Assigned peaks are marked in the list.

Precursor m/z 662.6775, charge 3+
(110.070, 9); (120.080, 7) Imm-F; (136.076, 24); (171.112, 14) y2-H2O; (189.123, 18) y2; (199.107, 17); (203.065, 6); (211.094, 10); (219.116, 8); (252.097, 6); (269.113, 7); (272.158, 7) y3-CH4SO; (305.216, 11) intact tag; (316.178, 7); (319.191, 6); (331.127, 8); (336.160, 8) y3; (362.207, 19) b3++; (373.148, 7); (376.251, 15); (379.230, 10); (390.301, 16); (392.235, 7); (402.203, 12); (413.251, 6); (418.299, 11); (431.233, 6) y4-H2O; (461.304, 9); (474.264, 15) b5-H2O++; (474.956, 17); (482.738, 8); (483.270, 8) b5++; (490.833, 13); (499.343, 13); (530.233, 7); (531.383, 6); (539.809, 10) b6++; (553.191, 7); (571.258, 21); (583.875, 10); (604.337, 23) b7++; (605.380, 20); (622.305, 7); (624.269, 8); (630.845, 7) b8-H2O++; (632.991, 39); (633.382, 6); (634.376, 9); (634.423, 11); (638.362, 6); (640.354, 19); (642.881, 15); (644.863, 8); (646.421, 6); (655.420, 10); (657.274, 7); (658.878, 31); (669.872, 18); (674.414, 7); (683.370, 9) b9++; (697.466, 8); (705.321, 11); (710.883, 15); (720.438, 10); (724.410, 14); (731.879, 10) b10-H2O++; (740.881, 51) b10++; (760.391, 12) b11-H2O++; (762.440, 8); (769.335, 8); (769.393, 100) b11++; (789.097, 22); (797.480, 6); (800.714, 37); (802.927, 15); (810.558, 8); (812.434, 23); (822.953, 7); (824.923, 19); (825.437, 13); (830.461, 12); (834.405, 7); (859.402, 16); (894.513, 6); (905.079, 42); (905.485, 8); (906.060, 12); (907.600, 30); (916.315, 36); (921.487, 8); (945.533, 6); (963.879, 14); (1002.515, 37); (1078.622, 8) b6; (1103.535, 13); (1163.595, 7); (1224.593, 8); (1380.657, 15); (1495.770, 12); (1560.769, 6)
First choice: (tmtpro)-RFDEILEASDGIM(ox)VA, probability 99%
Modifications: a TMTpro tag on the N-terminus and oxidation on M13 | Calculated monoisotopic mass: 1985.0100 Da | Precursor mass error: +0.3 ppm | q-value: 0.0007 | Species: Homo sapiens | Precursor neutral mass: 1985.011 Da

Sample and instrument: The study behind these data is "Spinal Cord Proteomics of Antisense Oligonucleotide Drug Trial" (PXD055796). Organism: Homo sapiens. Sample details: run type: fraction series; material: spinal cord tissue; extract: high-pH reversed-phase peptide fraction; fraction: 62. Digestion enzyme: trypsin. Mass spectrometer: Orbitrap Astral. Fragmentation method: HCD.